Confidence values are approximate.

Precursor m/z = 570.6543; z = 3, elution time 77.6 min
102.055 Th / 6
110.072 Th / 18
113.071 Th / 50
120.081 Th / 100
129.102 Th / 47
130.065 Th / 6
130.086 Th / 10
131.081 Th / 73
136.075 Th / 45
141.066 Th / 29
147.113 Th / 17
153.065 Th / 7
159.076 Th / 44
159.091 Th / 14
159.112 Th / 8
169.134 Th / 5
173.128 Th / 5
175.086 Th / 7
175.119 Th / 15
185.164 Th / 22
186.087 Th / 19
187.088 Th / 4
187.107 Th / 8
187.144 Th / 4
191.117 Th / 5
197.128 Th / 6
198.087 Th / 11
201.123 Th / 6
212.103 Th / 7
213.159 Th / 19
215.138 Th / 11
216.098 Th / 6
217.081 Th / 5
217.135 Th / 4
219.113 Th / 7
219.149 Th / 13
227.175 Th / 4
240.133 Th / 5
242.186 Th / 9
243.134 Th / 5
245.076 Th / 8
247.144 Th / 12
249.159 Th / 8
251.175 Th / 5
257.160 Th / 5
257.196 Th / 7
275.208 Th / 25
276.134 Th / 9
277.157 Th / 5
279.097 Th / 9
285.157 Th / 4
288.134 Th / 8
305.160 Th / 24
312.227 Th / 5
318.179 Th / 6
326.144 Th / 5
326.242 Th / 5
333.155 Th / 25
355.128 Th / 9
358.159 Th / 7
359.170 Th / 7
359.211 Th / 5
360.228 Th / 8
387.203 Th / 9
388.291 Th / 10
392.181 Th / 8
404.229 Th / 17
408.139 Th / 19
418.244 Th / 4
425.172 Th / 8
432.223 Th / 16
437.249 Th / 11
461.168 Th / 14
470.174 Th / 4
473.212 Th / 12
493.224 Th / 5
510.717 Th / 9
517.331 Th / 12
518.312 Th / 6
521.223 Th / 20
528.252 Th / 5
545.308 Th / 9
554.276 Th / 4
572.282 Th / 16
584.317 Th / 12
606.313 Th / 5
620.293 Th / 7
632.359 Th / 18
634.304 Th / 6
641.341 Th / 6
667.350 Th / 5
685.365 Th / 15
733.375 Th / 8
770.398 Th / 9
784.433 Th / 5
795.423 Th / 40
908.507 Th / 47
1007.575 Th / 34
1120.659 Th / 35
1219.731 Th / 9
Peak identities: 147.11 = y1 +K, 275.21 = y2 +K, 388.29 = y3 +I, 517.33 = y4 +E, 632.36 = y5 +D, 795.42 = y6 +Y, 908.51 = y7 +L, 1007.58 = y8 +V, 1120.66 = y9 +L, 1219.73 = y10 +V, 159.08 = b2 +GT, 216.10 = b3 +G, 129.10 = y1-H2O, 130.09 = y1-NH3, 257.20 = y2-H2O, 141.07 = b2-H2O, 198.09 = b3-H2O, 326.14 = b5-H2O, 473.21 = b6-H2O, 572.28 = b7-H2O, 685.37 = b8-H2O, 784.43 = b9-H2O, 131.08 = a2, 185.16 = internal VL-CO, 186.09 = internal GGA, 191.12 = internal AF-CO, 213.16 = internal VL, 215.14 = internal EI-CO, 217.08 = internal DE-CO, 219.11 = internal AF, 219.15 = internal FV-CO, 242.19 = internal IK, 243.13 = internal EI, 245.08 = internal DE, 247.14 = internal FV, 249.16 = internal LY-CO, 276.13 = internal GAF, 277.16 = internal LY, 279.10 = internal YD, 312.23 = internal VLV, 318.18 = internal AFV, 326.24 = internal LVL, 333.16 = internal GGAF, 358.16 = internal DEI, 360.23 = internal FVL, 392.18 = internal LYD, 408.14 = internal YDE, 521.22 = internal LYDE, 102.06 = Imm-E, 120.08 = Imm-F, 136.08 = Imm-Y
Candidates, best first:
#1 GTGGAFVLVLYDEIKK, probability 99%
Modifications: none
Precursor error: +0.6 ppm
Explained intensity: 69%
Backbone bonds with an ion: 12 of 15
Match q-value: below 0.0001
Source protein: ADP,ATP carrier protein (sesB, Q26365)
Residues: 295-310
Taxon: Drosophila melanogaster
Order not fixed by the main ion series: G1-T2, G4-F6

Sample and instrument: The sample under study is from Drosophila melanogaster. Enzyme: trypsin. Which instrument and fragmentation? Q Exactive and HCD.